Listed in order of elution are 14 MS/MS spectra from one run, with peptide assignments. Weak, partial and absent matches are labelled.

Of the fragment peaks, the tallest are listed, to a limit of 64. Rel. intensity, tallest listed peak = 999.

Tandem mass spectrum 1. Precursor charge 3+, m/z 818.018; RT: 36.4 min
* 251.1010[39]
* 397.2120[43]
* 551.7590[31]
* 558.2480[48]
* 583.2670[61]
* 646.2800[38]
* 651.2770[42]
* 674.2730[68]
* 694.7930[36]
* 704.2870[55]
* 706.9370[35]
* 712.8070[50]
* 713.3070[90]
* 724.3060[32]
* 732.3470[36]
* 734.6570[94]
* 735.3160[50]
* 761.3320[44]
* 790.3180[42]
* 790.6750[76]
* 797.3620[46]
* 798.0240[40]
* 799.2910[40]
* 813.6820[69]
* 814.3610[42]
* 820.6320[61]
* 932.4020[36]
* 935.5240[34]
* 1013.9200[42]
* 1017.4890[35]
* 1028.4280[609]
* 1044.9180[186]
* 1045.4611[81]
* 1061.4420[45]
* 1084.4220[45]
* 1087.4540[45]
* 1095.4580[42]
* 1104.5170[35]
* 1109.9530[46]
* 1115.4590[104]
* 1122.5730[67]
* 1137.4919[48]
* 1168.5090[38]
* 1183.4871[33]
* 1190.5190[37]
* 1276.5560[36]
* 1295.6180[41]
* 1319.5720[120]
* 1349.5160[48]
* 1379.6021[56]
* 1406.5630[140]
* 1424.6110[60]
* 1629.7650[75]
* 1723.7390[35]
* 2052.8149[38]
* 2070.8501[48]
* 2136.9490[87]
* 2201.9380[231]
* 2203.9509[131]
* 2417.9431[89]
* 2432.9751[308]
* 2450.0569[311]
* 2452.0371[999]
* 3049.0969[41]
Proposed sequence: SYIGSNHSSLGSM(ox)SPSNM(ox)EGYSK
ID confidence: very likely, 90%
Mods: oxidation on M13 and oxidation on M18; Elemental formula: C100H154N28O40S2; Calculated mass: 2451.0319 Da; Bond coverage: 10 of 22; Protein: Coxsackievirus and adenovirus receptor (CXADR, P78310); Measured neutral mass: 2451.032 Da
Peak labels:
mz,ion
397.2120,y3
583.2670,y5
1028.4280,y9
1115.4590,y10
558.2480,y10²⁺
1349.5160,y12
1406.5630,y13
1044.9180,y20²⁺
2201.9380,y21
251.1010,b2
1424.6110,b14
712.8070,b14²⁺
761.3320,b15²⁺
1109.9530,b21²⁺
2070.8501,y20-H2O
1319.5720,b13-H2O
704.2870,b14-NH3²⁺
2452.0371,p

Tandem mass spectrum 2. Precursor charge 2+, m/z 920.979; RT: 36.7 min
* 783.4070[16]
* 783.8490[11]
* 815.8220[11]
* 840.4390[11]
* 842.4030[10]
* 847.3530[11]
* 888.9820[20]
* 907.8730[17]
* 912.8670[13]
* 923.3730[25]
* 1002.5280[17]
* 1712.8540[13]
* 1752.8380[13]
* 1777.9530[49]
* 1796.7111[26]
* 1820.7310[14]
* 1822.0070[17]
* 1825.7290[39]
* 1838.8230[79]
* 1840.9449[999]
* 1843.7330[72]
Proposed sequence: KAHLM(ox)EIQVNGGTVAEK
ID confidence: toss-up, 60%
Measured neutral mass: 1839.943 Da
Peak labels:
mz,ion
1002.5280,y10
1712.8540,y16
783.4070,b15²⁺
888.9820,p-CH4SO²⁺

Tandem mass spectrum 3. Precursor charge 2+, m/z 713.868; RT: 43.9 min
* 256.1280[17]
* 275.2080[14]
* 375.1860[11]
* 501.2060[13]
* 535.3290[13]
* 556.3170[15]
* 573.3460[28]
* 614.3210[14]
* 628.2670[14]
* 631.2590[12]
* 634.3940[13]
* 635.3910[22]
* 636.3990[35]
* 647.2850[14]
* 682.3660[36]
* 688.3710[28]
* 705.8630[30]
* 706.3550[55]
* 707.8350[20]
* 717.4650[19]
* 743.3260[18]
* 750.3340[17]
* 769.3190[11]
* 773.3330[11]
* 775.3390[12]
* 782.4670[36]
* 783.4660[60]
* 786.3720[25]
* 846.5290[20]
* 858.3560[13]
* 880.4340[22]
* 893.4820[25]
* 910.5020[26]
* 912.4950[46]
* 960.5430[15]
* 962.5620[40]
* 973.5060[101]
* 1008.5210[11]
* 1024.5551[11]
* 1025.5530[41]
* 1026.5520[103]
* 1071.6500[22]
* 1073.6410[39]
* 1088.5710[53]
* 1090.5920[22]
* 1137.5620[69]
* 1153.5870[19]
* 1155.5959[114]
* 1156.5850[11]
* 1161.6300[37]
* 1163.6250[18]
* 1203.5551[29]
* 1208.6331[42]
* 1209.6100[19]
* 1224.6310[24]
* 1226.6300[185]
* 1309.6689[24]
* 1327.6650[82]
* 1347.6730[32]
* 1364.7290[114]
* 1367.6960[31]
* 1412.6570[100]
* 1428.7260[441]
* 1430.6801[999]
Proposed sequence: TTAENEFVM(ox)LKK
ID confidence: very likely, 90%
Mods: oxidation on M9; Elemental formula: C62H103N15O21S; Calculated mass: 1425.7174 Da; Bond coverage: 7 of 11; Protein: Keratin, type II cytoskeletal 5 (KRT5, P13647); Measured neutral mass: 1425.721 Da
Peak labels:
mz,ion
275.2080,y2
535.3290,y4
634.3940,y5
910.5020,y7
1024.5551,y8
1153.5870,y9
1224.6310,y10
717.4650,y6-CH4SO
893.4820,y7-NH3
256.1280,b3-H2O
628.2670,b6-H2O
775.3390,b7-H2O

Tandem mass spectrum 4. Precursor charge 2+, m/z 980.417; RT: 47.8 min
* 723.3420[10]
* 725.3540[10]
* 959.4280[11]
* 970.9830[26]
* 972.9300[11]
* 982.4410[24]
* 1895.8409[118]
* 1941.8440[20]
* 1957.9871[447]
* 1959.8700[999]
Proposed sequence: (pyro)-QDSLESM(ox)KFGDSNTVM(ox)R
ID confidence: toss-up, 60%
Measured neutral mass: 1958.819 Da
Peak labels:
mz,ion
723.3420,y6

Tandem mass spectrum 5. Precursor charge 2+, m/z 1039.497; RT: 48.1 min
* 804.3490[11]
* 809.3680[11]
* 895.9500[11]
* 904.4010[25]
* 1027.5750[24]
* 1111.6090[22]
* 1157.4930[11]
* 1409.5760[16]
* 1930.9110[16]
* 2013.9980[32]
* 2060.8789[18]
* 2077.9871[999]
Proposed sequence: DTSVEGSEM(ox)VPGKVELQEK
ID confidence: toss-up, 60%
Measured neutral mass: 2076.979 Da
Peak labels:
mz,ion
1027.5750,y9
2077.9871,p

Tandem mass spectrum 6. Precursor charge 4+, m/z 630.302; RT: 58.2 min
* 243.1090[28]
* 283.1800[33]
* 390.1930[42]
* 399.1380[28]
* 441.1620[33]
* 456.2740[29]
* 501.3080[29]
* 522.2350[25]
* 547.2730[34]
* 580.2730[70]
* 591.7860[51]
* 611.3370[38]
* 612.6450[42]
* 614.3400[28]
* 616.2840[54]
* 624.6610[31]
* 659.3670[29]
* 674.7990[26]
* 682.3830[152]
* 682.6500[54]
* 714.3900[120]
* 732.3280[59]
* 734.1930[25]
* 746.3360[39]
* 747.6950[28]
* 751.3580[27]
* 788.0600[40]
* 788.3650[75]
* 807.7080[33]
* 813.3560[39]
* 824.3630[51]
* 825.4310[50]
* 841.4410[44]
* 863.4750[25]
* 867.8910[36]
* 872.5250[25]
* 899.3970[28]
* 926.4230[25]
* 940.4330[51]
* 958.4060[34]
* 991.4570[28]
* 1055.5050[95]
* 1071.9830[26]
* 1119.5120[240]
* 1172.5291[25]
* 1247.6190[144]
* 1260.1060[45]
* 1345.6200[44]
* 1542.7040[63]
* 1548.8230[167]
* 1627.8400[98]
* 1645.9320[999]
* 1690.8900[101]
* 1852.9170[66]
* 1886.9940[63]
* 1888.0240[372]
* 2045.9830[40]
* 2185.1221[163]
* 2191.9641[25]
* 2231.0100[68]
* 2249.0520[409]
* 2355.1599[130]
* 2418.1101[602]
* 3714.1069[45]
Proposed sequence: VGLGFFYKDEDKPEDEM(ox)AQKR
ID confidence: very likely, 90%
Mods: oxidation on M17; Elemental formula: C111H168N28O37S; Calculated mass: 2517.1846 Da; Bond coverage: 7 of 20; Protein: Calmodulin-regulated spectrin-associated protein 3 (CAMSAP3, Q9P1Y5); Measured neutral mass: 2517.179 Da
Peak labels:
mz,ion
1119.5120,y9
1247.6190,y10
746.3360,y12²⁺
867.8910,y14²⁺
2191.9641,y17
2249.0520,y18
1172.5291,b20²⁺
1055.5050,y9-CH4SO
1345.6200,y11-NH3
940.4330,y15-H2O²⁺
2231.0100,y18-H2O
926.4230,b16-H2O²⁺

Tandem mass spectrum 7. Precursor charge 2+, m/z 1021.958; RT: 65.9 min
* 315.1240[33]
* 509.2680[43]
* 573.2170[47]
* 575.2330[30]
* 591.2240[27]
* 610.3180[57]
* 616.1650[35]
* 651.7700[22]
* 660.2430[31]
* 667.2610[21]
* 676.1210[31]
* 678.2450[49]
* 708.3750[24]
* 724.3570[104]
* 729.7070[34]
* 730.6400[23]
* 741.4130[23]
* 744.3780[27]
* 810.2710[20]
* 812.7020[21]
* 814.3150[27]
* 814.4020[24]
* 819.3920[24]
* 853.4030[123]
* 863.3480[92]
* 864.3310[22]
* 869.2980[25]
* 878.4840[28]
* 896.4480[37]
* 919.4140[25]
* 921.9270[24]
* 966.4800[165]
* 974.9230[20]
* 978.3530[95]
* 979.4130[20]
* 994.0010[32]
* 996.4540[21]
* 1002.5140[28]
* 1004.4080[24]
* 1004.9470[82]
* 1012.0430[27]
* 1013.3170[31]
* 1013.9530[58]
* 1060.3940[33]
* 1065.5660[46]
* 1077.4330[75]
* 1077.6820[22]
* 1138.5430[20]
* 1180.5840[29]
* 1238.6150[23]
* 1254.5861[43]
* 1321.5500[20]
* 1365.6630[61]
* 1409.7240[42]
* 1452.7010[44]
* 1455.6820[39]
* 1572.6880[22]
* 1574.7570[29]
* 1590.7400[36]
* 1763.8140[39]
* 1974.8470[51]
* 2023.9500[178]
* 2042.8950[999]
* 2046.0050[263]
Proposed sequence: SSSAEESGQDVLENTFSQK
ID confidence: near certain, 99%
Mods: none; Elemental formula: C83H131N23O37; Calculated mass: 2041.9076 Da; Bond coverage: 9 of 18; Protein: Golgin subfamily B member 1 (GOLGB1, Q14789); Measured neutral mass: 2041.901 Da
Peak labels:
mz,ion
509.2680,y4
610.3180,y5
724.3570,y6
853.4030,y7
966.4800,y8
1065.5660,y9
1180.5840,y10
1365.6630,y12
1452.7010,y13
591.2240,b6
678.2450,b7
863.3480,b9
978.3530,b10
1077.4330,b11
1763.8140,y16-H2O
315.1240,b4-H2O
573.2170,b6-H2O
660.2430,b7-H2O
1060.3940,b11-NH3

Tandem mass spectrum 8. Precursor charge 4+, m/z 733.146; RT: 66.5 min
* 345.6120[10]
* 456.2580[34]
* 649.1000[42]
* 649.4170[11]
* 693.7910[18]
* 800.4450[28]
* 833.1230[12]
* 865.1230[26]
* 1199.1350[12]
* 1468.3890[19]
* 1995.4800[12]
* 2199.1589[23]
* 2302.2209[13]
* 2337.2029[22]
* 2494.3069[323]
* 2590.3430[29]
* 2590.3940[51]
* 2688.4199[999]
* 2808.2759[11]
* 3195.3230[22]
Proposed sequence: GLAPPPPTSASPSLLSNRPPPPARDPPSR
ID confidence: toss-up, 60%
Measured neutral mass: 2928.555 Da
Peak labels:
mz,ion
456.2580,y4
2199.1589,y21
1199.1350,y23²⁺
2494.3069,y24
2688.4199,y26

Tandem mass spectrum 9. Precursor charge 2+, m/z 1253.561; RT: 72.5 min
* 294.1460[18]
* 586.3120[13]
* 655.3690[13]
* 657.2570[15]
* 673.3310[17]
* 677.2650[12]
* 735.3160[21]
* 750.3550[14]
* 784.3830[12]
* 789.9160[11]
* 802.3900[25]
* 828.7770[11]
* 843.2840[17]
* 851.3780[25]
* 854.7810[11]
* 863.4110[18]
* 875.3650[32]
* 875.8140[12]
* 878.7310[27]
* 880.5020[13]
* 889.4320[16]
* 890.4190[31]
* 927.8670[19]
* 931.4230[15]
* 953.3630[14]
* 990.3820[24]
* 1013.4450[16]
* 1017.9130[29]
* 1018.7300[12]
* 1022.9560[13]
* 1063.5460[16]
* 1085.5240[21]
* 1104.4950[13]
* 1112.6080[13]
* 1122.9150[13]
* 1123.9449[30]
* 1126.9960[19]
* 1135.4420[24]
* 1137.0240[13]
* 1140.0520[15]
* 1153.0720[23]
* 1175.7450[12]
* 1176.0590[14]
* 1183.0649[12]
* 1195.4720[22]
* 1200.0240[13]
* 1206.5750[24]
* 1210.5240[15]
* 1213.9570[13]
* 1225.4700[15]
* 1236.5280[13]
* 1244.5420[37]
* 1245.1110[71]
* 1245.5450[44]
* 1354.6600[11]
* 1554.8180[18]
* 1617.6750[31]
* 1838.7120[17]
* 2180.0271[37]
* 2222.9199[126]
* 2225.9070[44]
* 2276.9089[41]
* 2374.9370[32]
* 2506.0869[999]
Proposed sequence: ASSQVLSESPSQDSLDAFM(ox)SEM(ox)K
ID confidence: very likely, 90%
Mods: oxidation on M19 and oxidation on M22; Elemental formula: C102H164N26O43S2; Calculated mass: 2505.0887 Da; Bond coverage: 7 of 22; Protein: Kanadaptin (SLC4A1AP, Q9BWU0); Measured neutral mass: 2505.107 Da
Peak labels:
mz,ion
294.1460,y2
657.2570,y5
875.3650,y7
990.3820,y8
1617.6750,y14
586.3120,b6
802.3900,b8
889.4320,b9
784.3830,b8-H2O
1244.5420,p-H2O²⁺
2506.0869,p

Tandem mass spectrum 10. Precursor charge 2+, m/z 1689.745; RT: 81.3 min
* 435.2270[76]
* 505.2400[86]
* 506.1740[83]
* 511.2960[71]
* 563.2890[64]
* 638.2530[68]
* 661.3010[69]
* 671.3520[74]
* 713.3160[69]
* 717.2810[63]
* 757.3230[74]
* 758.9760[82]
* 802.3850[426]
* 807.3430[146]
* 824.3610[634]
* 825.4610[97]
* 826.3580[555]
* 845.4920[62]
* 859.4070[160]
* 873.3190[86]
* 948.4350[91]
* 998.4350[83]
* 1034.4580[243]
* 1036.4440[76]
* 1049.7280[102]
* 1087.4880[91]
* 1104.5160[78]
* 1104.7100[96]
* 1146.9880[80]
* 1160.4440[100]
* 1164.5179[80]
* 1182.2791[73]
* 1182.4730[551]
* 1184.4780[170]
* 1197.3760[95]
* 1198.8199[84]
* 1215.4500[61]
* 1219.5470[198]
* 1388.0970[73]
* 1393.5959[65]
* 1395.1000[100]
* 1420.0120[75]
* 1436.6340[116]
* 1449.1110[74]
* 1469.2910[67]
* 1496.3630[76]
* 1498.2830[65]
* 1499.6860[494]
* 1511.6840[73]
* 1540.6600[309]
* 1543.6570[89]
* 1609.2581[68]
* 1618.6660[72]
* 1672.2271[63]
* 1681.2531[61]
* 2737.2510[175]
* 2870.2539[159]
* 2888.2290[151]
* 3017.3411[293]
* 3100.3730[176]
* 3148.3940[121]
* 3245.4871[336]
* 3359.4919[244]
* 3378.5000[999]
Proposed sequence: LYQSAGGM(ox)PGGM(ox)PGGFPGGGAPPSGGASSGPTIEEVD
ID confidence: very likely, 90%
Mods: oxidation on M8 and oxidation on M12; Elemental formula: C143H216N38O53S2; Calculated mass: 3377.4816 Da; Bond coverage: 10 of 36; Protein: Heat shock cognate 71 kDa protein (HSPA8, P11142); Measured neutral mass: 3377.475 Da
Peak labels:
mz,ion
802.3850,y7
859.4070,y8
1104.5160,y11
1499.6860,y16
563.2890,b5
824.3610,b8
1393.5959,b15
1540.6600,b16
3017.3411,b34
3245.4871,b36
807.3430,b8-NH3
2870.2539,b33-H2O
1681.2531,p-NH3²⁺
3378.5000,p

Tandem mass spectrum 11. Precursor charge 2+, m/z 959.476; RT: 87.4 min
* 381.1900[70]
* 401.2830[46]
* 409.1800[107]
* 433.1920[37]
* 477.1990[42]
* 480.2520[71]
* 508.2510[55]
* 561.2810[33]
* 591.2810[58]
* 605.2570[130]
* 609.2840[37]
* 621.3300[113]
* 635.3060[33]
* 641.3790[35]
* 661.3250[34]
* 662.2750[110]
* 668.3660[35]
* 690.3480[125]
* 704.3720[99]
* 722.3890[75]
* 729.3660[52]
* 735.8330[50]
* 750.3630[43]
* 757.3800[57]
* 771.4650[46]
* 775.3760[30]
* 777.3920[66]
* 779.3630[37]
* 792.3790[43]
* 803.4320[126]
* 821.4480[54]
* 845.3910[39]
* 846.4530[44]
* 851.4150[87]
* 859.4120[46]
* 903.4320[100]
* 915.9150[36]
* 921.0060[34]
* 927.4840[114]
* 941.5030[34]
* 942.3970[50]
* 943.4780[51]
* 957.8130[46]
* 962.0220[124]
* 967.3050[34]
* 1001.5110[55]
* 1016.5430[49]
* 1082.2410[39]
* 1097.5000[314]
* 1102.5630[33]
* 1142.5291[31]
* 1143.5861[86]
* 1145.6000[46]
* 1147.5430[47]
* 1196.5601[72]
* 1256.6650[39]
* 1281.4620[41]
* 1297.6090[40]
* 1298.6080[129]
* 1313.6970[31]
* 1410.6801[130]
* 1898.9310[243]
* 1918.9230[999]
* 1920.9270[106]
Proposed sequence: SLM(ox)EQGIQEDEQLLLR
ID confidence: very likely, 90%
Mods: oxidation on M3; Elemental formula: C80H136N22O30S; Calculated mass: 1916.9513 Da; Bond coverage: 8 of 15; Protein: Fermitin family homolog 1 (FERMT1, Q9BQL6); Measured neutral mass: 1916.937 Da
Peak labels:
mz,ion
401.2830,y3
771.4650,y6
1143.5861,y9
1256.6650,y10
1313.6970,y11
859.4120,y14²⁺
477.1990,b4
605.2570,b5
662.2750,b6
775.3760,b7
903.4320,b8
777.3920,y13-NH3²⁺

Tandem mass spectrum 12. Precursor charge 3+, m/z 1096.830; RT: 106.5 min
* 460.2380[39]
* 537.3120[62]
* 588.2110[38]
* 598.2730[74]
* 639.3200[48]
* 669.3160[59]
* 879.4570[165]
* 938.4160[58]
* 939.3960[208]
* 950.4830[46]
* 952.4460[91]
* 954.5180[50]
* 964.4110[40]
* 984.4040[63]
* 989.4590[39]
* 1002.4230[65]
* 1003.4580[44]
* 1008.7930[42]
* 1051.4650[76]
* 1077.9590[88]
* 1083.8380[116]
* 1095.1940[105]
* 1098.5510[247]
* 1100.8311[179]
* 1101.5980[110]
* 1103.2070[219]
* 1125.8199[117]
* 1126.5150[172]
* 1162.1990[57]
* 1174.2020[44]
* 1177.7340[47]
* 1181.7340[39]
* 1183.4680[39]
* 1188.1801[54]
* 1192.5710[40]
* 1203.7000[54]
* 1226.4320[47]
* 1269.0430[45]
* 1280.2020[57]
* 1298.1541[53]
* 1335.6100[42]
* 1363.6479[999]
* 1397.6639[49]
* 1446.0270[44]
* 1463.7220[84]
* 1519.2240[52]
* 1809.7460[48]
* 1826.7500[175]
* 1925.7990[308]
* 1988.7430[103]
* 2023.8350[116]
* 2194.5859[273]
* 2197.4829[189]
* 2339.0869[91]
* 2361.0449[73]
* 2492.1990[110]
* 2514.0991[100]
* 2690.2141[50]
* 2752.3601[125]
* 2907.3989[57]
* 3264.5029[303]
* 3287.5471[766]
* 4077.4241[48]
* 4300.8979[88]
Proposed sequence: (pyro)-QSVDGKAPLATGEDDDDEVPDLVENFDEASK
ID confidence: toss-up, 60%
Measured neutral mass: 3287.468 Da
Peak labels:
mz,ion
939.3960,y8
1363.6479,y12
598.2730,b6
669.3160,b7
879.4570,b9
950.4830,b10
1826.7500,b18
1925.7990,b19
1335.6100,b14-NH3
1809.7460,b18-NH3

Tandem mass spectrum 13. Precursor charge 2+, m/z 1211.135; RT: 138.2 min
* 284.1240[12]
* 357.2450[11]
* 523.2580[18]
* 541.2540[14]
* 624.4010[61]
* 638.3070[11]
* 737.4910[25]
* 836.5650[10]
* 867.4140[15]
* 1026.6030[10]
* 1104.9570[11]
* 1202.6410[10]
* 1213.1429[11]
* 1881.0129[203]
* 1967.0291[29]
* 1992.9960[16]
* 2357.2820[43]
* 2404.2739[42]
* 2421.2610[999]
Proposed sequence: EGPVASPPFM(ox)DLEQAVLPAVIPK
ID confidence: very likely, 90%
Mods: oxidation on M10; Elemental formula: C111H177N25O33S; Calculated mass: 2420.2661 Da; Bond coverage: 7 of 22; Protein: Serine/threonine-protein kinase WNK1 (WNK1, Q9H4A3); Measured neutral mass: 2420.255 Da
Peak labels:
mz,ion
357.2450,y3
624.4010,y6
737.4910,y7
836.5650,y8
1881.0129,y17
284.1240,b3
541.2540,b6
638.3070,b7
523.2580,b6-H2O
1202.6410,p-NH3²⁺
2421.2610,p

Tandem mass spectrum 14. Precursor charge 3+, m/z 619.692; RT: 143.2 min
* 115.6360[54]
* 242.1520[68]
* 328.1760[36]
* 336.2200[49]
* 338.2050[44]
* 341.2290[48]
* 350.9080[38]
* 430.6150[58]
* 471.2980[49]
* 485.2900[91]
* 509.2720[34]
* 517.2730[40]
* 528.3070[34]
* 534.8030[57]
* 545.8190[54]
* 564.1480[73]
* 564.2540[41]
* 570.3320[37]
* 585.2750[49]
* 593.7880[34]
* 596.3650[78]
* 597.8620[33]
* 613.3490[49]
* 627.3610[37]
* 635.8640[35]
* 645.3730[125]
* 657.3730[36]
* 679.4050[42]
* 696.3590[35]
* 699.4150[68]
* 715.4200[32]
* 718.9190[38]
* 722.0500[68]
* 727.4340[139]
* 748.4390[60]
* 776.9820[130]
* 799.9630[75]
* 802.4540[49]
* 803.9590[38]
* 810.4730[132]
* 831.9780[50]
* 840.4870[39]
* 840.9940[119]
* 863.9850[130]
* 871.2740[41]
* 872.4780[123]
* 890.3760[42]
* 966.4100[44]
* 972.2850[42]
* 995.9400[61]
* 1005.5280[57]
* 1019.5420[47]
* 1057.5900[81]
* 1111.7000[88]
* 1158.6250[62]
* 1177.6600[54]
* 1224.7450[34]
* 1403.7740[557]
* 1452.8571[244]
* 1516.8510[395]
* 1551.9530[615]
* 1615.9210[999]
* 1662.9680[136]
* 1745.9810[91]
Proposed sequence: IQVIDISM(ox)ILAEAIRR
ID confidence: very likely, 90%
Mods: oxidation on M8; Elemental formula: C81H145N23O24S; Calculated mass: 1856.0554 Da; Bond coverage: 5 of 15; Measured neutral mass: 1856.054 Da
Peak labels:
mz,ion
715.4200,y6
471.2980,y8²⁺
1403.7740,y12
1516.8510,y13
1615.9210,y14
242.1520,b2
627.3610,y5-NH3
1158.6250,y10-NH3
1224.7450,y11-CH4SO
635.8640,y11-H2O²⁺
1452.8571,y13-CH4SO
863.9850,y15-NH3²⁺
341.2290,internal AIR

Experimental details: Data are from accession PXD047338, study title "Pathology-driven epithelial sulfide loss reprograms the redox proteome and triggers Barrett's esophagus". The sample was taken from Homo sapiens. Experimental condition: material: esophageal biopsy. Digest: trypsin. Instrument of acquisition: timsTOF Pro 2.